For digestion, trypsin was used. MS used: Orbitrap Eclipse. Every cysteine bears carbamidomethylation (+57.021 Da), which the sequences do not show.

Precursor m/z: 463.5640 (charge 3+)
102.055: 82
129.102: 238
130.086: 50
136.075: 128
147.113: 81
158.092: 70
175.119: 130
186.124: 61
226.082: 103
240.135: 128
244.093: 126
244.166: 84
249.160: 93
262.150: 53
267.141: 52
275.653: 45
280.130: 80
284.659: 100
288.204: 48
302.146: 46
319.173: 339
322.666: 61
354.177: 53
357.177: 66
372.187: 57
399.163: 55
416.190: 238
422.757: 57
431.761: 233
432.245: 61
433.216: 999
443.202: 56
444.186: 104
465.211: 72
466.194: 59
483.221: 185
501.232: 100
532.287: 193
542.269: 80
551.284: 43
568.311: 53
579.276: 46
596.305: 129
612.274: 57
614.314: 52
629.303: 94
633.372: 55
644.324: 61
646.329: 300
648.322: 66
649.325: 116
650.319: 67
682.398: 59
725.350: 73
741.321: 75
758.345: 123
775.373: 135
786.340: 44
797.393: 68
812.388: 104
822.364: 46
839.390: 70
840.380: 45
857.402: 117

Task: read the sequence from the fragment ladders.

The 3+ precursor ion, m/z 463.5640, has neutral mass 1387.670 Da.

Take water plus a proton (19.018) as the start and read the y series from the C-terminus:
y1 175.119: +156.101 = R
y2 262.150: +87.031 = S
y3 319.173: +57.023 = G
y4 433.216: +114.043 = N
y5 532.287: +99.071 = V
y6 646.329: +114.042 = N
y7 775.373: +129.044 = E
Gap between the last y ion and the whole peptide (MH+): 613.30 = a gap, left open

b ions in order from the N-terminus, measured from a proton (1.007):
b(n) 372.187: +371.180 = a gap, left open
b(n) 501.232: +129.045 = E
b(n) 614.314: +113.082 = L/I
b(n) 857.402: +243.088 = a gap that could be D + Q, or E + N, or G + W

Putting the steps together: {371.180}ELENVNGSR. This is not a full sequence. L is written for L/I.

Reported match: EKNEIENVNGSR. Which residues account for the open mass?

- EKN: calculated 371.180, observed 371.180
Whole peptide: calculated 1387.669 Da, measured 1387.670.

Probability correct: 0.99
Peak annotations: 175.119 -> y1, 262.150 -> y2, 319.173 -> y3, 433.216 -> y4, 532.287 -> y5, 646.329 -> y6, 775.373 -> y7, 372.187 -> b3, 501.232 -> b4, 614.314 -> b5, 857.402 -> b7, 158.092 -> y1-17, 302.146 -> y3-17, 416.190 -> y4-17, 629.303 -> y6-17, 758.345 -> y7-17, 240.135 -> b2-18, 354.177 -> b3-18, 483.221 -> b4-18, 596.305 -> b5-18, 725.350 -> b6-18, 839.390 -> b7-18, 840.380 -> b7-17, 102.055 -> a1, 226.082 -> internal NE-18, 244.093 -> internal NE, 357.177 -> internal NEI